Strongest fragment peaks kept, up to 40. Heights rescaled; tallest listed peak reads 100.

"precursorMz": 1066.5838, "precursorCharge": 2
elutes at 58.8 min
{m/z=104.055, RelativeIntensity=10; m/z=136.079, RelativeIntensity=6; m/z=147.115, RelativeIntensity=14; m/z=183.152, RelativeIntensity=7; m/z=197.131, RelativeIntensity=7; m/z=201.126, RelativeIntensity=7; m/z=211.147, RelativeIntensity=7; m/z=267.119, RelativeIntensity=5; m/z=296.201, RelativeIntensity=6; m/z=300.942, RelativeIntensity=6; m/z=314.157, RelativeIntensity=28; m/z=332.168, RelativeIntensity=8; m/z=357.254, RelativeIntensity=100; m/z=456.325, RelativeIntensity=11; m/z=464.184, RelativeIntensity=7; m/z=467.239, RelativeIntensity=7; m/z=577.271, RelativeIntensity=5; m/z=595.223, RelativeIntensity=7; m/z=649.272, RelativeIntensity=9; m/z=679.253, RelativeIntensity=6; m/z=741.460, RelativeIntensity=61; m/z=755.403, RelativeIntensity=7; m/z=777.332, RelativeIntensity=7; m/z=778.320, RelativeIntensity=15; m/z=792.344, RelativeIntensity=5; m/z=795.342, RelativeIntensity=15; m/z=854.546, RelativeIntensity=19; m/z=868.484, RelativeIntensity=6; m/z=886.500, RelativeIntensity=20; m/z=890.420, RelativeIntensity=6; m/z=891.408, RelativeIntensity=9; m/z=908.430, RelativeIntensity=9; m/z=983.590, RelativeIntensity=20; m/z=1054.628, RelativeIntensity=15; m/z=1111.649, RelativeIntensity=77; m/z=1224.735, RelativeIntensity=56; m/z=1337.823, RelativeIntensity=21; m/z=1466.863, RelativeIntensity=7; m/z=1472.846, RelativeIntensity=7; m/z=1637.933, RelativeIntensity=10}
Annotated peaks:
147.12  y1
357.25  y3
456.33  y4
741.46  y7
854.55  y8
983.59  y9
1054.63  y10
1111.65  y11
1224.74  y12
1337.82  y13
1466.86  y14
1637.93  y16
201.13  b2
332.17  b3
795.34  b7
908.43  b8
314.16  b3-H2O
649.27  b6-NH3
777.33  b7-H2O
778.32  b7-NH3
890.42  b8-H2O
891.41  b8-NH3
183.15  int. LP-CO
197.13  int. VP
211.15  int. LP
464.18  int. YGNE
104.06  imm(M)
136.08  imm(Y)
Proposed peptide: VTMYGNEILGAELPSTVPLK (prob. 0.99)
Modifications: none; Matched intensity: 87%; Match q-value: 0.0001; Taxon: Leuconostoc gasicomitatum; Neutral mass: 2131.153 Da

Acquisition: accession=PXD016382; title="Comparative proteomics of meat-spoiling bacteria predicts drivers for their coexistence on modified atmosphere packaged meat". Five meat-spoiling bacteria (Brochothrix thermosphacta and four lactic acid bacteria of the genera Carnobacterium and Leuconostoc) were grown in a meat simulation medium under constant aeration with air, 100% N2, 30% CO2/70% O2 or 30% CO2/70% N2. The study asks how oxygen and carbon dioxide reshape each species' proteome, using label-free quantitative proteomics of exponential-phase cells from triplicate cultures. Recorded for this sample: material: bacterial cells; medium: meat simulation medium; time: exponential growth phase. Protease for the digest: trypsin. Tandem mass spectra were obtained on Q Exactive HF-X by means of HCD fragmentation.